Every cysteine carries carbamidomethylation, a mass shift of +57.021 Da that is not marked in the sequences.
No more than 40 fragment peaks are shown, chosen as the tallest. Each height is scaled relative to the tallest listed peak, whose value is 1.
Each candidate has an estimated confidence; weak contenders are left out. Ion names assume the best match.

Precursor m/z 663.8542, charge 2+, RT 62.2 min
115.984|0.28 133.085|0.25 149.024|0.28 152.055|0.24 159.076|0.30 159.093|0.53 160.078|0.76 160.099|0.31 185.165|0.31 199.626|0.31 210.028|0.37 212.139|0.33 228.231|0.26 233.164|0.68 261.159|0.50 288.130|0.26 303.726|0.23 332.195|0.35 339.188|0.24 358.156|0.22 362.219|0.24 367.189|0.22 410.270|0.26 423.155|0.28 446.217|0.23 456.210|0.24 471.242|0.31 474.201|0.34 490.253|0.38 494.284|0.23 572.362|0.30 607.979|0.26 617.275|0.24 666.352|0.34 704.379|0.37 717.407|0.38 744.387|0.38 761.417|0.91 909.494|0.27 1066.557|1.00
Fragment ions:
ion	m/z
a_2	233.164
b_2	261.159
b_3	332.195
y_4	490.253
y_7-NH3	744.387
y_7	761.417
y_10	1066.557
Putative peptide: LFASFGTIESVR
ID confidence: very likely, 90%
Mods: none
Monoisotopic mass: 1325.6980 Da
Error: -3.1 ppm
Share of listed intensity explained: 30%
Bond coverage: 4 of 11
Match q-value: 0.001
Observed mass: 1325.694 Da

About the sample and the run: The specimen is from Chlamydomonas reinhardtii. Sample details: strain: CC-503 cw92 mt+; material: cells; extract: nuclear proteins; medium: TAP medium; time: 24 h. Digestion of the proteins employed trypsin. For these measurements the instrument was maXis.